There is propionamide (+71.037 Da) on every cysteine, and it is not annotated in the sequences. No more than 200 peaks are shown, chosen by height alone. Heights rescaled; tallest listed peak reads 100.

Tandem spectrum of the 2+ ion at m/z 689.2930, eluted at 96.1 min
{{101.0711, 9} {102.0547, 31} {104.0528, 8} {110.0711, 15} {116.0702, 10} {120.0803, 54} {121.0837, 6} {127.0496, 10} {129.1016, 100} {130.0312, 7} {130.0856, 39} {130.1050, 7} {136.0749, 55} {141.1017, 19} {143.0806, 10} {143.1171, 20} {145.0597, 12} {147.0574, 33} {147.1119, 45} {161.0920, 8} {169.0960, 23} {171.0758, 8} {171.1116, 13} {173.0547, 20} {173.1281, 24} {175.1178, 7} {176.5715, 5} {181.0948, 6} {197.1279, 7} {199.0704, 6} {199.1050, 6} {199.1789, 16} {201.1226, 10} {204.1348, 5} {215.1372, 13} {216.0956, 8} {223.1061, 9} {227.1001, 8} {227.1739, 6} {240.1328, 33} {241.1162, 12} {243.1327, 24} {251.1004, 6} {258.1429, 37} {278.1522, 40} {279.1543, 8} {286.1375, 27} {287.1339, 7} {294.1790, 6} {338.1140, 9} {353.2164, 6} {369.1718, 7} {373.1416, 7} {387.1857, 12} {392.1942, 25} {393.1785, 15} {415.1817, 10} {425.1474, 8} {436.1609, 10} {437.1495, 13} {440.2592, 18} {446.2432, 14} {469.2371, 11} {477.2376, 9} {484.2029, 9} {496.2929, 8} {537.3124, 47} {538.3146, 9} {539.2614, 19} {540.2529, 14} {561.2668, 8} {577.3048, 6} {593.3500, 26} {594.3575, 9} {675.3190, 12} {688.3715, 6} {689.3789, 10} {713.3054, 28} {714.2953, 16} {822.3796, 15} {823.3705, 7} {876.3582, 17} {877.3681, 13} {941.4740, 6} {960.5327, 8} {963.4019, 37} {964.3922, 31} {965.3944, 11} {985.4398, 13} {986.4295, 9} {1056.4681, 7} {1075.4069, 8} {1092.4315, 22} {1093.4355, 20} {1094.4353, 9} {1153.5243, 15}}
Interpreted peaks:
147.1119 y1+
278.1522 y2+
392.1942 y3+
539.2614 y4+
713.3054 y5+
963.4019 y7+
1092.4315 y8+
173.0547 b2+
286.1375 b3+
415.1817 b4+
129.1016 y1-H2O+
130.0856 y1-NH3+
1075.4069 y8-NH3+
484.2029 b5-H2O+
145.0597 a2+
258.1429 a3+
387.1857 a4+
425.1474 int(SYC)
436.1609 int(CFN)
102.0547 E immonium
104.0528 M immonium
120.0803 F immonium
136.0749 Y immonium
121.0837 F immonium M+1
130.1050 y1-H2O+ M+1
279.1543 y2+ M+1
1093.4355 y8+ M+1
1094.4353 y8+ M+2
ID: N[Deamidated]GLESYCFNMK
Match confidence: 99%
Modifications: deamidation on N1
Matched intensity: 46%
Bonds covered: 8 of 10
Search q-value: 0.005
Measured neutral mass: 1376.571 Da
Order taken from the database: N1-G2, S5-Y6

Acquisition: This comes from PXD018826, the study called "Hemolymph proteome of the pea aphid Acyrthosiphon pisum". The biological source of the sample is Acyrthosiphon pisum. Conditions of this sample: strain: LL01; material: hemolymph; extract: hemolymph supernatant, 2D gel spot, trypsin digest; fraction: 2D gel spot 7. Proteolysis was carried out with trypsin. Acquired on Q Exactive.